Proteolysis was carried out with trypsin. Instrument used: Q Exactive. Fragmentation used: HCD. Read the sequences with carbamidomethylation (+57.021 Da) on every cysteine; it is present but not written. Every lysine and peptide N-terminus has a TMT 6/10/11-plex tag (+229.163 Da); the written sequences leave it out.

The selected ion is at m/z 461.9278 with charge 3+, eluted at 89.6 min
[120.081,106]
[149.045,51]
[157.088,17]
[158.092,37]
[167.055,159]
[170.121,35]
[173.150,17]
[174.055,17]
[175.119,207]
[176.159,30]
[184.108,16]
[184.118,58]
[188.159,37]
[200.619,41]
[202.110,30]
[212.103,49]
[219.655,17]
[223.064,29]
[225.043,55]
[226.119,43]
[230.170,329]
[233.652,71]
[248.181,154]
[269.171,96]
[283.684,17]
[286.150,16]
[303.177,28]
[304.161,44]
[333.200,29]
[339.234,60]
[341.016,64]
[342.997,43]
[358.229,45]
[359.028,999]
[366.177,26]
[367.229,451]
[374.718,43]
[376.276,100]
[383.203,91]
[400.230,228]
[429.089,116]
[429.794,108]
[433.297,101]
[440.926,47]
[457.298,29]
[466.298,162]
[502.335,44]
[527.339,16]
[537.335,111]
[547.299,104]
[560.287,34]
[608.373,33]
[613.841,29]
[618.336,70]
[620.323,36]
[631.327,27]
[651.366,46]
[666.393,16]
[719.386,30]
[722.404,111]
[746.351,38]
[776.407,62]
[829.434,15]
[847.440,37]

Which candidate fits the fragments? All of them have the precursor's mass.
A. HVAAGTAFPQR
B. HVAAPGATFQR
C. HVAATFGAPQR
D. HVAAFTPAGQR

A

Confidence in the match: 99%
Peak labels: 175.119 = y1, 303.177 = y2, 400.230 = y3, 200.619 = y3^2+, 547.299 = y4, 618.336 = y5, 719.386 = y6, 776.407 = y7, 847.440 = y8, 367.229 = b1, 184.118 = b1^2+, 466.298 = b2, 233.652 = b2^2+, 537.335 = b3, 269.171 = b3^2+, 608.373 = b4, 333.200 = b5^2+, 158.092 = y1-NH3, 286.150 = y2-NH3, 383.203 = y3-NH3, 829.434 = y8-H2O, 374.718 = b6-H2O^2+, 339.234 = a1, 226.119 = PQ internal, 120.081 = immonium F, 230.170 = cleaved tag